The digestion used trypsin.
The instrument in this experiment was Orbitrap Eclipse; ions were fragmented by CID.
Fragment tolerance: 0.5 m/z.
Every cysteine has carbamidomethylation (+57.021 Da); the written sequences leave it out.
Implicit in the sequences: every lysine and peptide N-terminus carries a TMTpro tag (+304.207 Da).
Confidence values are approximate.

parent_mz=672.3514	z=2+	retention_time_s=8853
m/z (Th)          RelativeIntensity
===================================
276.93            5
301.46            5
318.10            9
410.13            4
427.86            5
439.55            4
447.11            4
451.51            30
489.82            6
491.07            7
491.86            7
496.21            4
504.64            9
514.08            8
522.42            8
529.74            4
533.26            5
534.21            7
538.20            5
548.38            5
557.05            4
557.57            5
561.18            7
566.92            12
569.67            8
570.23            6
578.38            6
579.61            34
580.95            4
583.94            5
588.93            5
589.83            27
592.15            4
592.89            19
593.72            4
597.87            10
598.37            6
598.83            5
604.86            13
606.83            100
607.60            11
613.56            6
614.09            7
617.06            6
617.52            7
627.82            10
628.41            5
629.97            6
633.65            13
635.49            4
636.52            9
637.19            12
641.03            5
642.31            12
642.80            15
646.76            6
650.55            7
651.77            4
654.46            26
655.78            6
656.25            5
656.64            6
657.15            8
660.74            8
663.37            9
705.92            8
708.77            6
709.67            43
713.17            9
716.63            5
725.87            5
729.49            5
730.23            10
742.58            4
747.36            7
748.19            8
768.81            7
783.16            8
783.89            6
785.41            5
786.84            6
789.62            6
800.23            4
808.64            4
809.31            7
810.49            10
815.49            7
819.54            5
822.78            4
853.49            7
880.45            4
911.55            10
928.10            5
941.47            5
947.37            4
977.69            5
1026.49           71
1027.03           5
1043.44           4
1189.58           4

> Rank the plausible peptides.
  WFATTDWI 0.98

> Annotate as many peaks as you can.
318.10 = y2, 534.21 = y4, 663.37 = parent-H2O++, 709.67 = b3, 810.49 = b4, 853.49 = y7, 911.55 = b5, 1026.49 = b6

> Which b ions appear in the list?
b3, b4, b5 and b6.